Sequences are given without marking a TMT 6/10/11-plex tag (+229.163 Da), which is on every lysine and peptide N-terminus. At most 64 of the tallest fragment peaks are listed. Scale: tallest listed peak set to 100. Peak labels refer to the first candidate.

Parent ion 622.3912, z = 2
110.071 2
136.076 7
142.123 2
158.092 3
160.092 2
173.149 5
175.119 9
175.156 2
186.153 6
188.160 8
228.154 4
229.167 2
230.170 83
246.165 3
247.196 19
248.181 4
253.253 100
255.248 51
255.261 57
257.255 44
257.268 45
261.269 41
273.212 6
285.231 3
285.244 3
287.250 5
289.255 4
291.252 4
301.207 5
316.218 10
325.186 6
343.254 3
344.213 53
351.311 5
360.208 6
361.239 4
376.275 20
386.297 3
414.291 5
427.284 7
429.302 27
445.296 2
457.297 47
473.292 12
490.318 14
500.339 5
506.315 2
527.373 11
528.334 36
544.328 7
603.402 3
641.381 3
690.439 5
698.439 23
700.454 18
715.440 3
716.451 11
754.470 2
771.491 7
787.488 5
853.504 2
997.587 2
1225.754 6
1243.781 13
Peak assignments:
y1+ +K: 376.28
y2+ +N: 490.32
y3+ +L: 603.40
y4+ +P[Oxidation]: 716.45
y5+ +A: 787.49
b1+ +N: 344.21
b2+ +L: 457.30
b3+ +A: 528.33
b4+ +P[Oxidation]: 641.38
b5+ +L: 754.47
y2-NH3+: 473.29
y4-H2O+: 698.44
a1+: 316.22
a2+: 429.30
a3+: 500.34
prec+: 1243.78
intact tag: 230.17
Candidate peptides:
- NLAP[Oxidation]LNK (prob. 75%)
- other (prob. 25%)
Precursor neutral mass: 1242.768 Da

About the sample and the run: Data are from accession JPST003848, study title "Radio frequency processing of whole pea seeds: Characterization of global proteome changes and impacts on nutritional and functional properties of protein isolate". The sample was sourced from Lathyrus oleraceus subsp. oleraceus. The sample: material: seed protein isolate. The proteins underwent trypsin digestion. Instrument: Q Exactive.